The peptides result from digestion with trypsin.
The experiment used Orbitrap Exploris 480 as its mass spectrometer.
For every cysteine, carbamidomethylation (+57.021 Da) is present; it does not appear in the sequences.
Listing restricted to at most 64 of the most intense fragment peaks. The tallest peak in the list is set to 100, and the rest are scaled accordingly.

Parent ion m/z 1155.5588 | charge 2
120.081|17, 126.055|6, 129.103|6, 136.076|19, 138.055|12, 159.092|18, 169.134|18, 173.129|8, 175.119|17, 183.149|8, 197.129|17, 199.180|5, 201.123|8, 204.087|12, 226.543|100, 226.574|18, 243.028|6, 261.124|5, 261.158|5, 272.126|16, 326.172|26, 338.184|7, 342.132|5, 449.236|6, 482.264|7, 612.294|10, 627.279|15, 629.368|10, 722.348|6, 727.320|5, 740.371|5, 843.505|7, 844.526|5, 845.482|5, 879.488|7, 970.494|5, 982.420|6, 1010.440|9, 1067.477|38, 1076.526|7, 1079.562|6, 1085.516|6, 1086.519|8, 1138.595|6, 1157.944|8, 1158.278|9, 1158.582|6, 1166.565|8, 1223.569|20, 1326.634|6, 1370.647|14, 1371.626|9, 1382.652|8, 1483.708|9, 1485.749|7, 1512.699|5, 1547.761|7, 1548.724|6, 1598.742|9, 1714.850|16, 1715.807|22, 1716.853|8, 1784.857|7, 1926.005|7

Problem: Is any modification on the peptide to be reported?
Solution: None to report.

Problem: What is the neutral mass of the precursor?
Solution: The value is 2309.103 Da, the product of (m/z − 1.00728) and 2.

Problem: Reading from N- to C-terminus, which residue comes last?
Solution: Lysine [K].

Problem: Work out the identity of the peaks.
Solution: 120.081: imm. F, 129.103: y1-H2O, 136.076: imm. Y, 159.092: imm. W, 173.129: a2, 201.123: b2, 261.158: y2, 326.172: internal PVE, 449.236: y4, 612.294: y5, 627.279: internal PVEWD, 727.320: y6, 1010.440: y8, 1067.477: y9, 1166.565: y10, 1223.569: y11, 1370.647: y12, 1483.708: y13, 1598.742: y14, 1784.857: y15

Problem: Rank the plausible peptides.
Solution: SIPVEWDLFGVGPWDYSTNK - almost certain, 99%

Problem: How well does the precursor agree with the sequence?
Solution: Theory gives m/z 1155.5575; the error is then +1.1 ppm.

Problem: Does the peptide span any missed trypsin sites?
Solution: Missed cleavages: none.

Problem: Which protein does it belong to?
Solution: Gylcosyl hydrolase 115 C-terminal domain-containing protein (FOMPIDRAFT_1061103, S8E281, Fomitopsis schrenkii), residues 293 to 312.